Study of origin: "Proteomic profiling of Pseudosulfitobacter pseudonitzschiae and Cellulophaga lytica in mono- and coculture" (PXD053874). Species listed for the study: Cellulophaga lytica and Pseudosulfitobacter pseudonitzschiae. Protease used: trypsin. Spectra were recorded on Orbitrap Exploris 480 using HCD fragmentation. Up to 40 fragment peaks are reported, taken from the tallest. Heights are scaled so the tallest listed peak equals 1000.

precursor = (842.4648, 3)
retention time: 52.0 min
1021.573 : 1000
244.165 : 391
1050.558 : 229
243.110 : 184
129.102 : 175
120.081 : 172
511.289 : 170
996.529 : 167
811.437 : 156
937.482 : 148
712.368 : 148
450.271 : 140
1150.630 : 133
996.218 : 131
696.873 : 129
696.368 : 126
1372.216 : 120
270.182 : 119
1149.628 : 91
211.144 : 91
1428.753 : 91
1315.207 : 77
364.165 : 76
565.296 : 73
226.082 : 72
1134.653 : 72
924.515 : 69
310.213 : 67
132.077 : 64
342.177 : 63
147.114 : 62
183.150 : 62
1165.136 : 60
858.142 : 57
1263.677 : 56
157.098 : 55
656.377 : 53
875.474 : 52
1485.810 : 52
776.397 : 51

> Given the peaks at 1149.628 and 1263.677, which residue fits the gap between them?
Subtraction gives 114.049, which matches the residue mass of asparagine (N) (114.043).

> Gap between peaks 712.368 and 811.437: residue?
The peaks are 99.069 apart, matching valine (V) with residue mass 99.068.

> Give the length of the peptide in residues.
The peptide is 22 residues long.

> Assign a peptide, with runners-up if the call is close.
{"FSFLKNEALVNQLPLVFDGFVK": 0.99}

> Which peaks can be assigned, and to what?
120.081 = imm. F, 129.102 = y1-H2O, 147.114 = y1, 183.150 = LP-CO internal, 211.144 = LP internal, 243.110 = NQ internal, 310.213 = PLV internal, 342.177 = VNQ internal, 364.165 = b3-H2O, 450.271 = y4, 511.289 = y9²⁺, 565.296 = y5, 696.368 = b12²⁺, 696.873 = b12²⁺ isotope, 712.368 = y6, 811.437 = y7, 924.515 = y8, 937.482 = b8, 1021.573 = y9, 1050.558 = b9, 1134.653 = y10, 1149.628 = b10, 1263.677 = b11